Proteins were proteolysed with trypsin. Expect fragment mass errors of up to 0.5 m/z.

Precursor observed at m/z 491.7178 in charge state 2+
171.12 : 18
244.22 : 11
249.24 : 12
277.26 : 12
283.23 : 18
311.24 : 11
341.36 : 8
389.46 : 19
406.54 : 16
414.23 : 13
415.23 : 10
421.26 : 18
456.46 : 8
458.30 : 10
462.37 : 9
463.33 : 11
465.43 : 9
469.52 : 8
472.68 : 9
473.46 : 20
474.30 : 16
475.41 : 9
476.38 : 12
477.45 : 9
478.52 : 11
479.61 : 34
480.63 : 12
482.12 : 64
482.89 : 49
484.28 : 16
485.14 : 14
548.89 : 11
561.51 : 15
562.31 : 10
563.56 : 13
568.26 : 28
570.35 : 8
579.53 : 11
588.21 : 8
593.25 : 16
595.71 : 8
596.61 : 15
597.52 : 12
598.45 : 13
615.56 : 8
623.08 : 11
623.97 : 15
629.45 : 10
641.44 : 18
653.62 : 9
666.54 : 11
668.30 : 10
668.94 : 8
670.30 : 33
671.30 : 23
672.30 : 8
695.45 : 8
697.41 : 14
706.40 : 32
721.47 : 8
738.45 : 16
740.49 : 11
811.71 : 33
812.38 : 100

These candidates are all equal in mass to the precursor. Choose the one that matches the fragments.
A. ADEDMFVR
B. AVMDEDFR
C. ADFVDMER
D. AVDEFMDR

D
Compare the matched b and y ions: 3 for A, 6 for B, 1 for C and 9 for D.

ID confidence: 0.99
Annotation: 171.12 b2+ | 421.26 y3+ | 456.46 y7++ | 568.26 y4+ | 697.41 y5+ | 812.38 y6+